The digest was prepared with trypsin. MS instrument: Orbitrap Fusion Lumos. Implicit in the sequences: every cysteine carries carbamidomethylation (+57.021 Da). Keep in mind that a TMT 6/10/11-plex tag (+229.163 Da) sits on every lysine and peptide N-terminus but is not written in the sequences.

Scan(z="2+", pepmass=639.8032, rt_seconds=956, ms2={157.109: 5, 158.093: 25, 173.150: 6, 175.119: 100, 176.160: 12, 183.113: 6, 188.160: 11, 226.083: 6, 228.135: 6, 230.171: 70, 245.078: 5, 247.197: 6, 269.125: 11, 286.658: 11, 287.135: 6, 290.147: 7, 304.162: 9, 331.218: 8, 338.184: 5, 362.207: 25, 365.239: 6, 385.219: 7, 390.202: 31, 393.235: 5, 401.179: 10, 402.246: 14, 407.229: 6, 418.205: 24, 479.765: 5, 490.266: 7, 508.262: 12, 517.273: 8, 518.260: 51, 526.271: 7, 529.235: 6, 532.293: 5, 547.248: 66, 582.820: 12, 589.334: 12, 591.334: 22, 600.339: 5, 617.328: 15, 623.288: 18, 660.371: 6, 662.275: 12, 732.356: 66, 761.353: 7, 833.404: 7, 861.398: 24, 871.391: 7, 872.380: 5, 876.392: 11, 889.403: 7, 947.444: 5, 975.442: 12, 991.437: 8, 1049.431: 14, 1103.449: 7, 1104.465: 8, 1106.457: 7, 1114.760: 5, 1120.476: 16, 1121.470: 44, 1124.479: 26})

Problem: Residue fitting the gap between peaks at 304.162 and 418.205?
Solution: Spacing 114.043 -> asparagine (N), residue mass 114.043.

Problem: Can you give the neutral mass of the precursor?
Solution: Taking the proton mass 1.00728 off the m/z and then multiplying by 2 gives 1277.592 Da.

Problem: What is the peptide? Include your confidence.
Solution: CQVDENER
How sure: 0.99

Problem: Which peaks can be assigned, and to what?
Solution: y1-H2O = 157.109; y1-NH3 = 158.093; y1 = 175.119; internal QV = 228.135; intact tag = 230.171; internal DE = 245.078; y2-NH3 = 287.135; y2 = 304.162; a1 = 362.207; b1 = 390.202; y3-NH3 = 401.179; y3 = 418.205; a2 = 490.266; b2 = 518.260; y4-H2O = 529.235; y4 = 547.248; a3 = 589.334; b3 = 617.328; y5 = 662.275; b4 = 732.356; a5 = 833.404; b5 = 861.398; y7-H2O = 871.391; y7-NH3 = 872.380; y7 = 889.403; a6 = 947.444; b6 = 975.442